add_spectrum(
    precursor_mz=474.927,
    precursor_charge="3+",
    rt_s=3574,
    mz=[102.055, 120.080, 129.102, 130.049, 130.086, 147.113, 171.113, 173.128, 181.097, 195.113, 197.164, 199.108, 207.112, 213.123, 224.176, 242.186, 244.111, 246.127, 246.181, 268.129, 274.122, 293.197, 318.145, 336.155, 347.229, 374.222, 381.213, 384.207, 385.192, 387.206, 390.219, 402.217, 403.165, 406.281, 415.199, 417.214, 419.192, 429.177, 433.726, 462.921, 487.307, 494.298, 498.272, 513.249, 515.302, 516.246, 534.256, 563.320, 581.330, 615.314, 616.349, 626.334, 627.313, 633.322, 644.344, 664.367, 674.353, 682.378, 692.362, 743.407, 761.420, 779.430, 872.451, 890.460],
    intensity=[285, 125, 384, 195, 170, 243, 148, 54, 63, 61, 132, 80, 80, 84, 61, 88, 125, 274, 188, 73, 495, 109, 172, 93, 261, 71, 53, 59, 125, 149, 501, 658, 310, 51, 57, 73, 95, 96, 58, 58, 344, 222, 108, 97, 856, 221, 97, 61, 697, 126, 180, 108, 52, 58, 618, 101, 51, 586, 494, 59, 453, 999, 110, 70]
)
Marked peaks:
147.113 → y1 +K
246.181 → y2 +V
347.229 → y3 +T
494.298 → y4 +F
581.330 → y5 +S
682.378 → y6 +T
779.430 → y7 +P
390.219 → y7(2+)
242.186 → b2 +KL
402.217 → b3 +C(+57.02)
515.302 → b4 +L
644.344 → b5 +E
129.102 → y1-H2O
130.086 → y1-NH3
563.320 → y5-H2O
664.367 → y6-H2O
761.420 → y7-H2O
381.213 → y7-H2O(2+)
890.460 → y8-H2O
224.176 → b2-H2O
384.207 → b3-H2O
385.192 → b3-NH3
498.272 → b4-NH3
626.334 → b5-H2O
627.313 → b5-NH3
374.222 → a3
487.307 → a4
616.349 → a5
171.113 → int. PT-CO
181.097 → int. PT-H2O
199.108 → int. PT
246.127 → int. LC(+57.02)-CO
274.122 → int. LC(+57.02)
318.145 → int. TSF-H2O
336.155 → int. TSF
387.206 → int. LC(+57.02)L
403.165 → int. C(+57.02)LE
516.246 → int. LC(+57.02)LE
534.256 → int. PTSFT
633.322 → int. PTSFTV
102.055 → imm E
120.080 → imm F
Putative peptide: KLC(+57.02)LEPTSFTVK
Certainty: 99%
Modified residues: carbamidomethylation on C3
Chemical formula: C64H107N15O19S
Bonds covered: 10 of 11
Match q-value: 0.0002
Residues whose order the peaks leave open: K1-L2

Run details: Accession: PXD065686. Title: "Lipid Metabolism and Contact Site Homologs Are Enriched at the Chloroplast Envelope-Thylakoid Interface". Source organism: Lathyrus oleraceus. The sample: material: chloroplast membrane fraction; extract: sucrose gradient membrane fraction, in-gel tryptic digest. The peptides result from digestion with trypsin. These spectra were measured on Orbitrap Eclipse.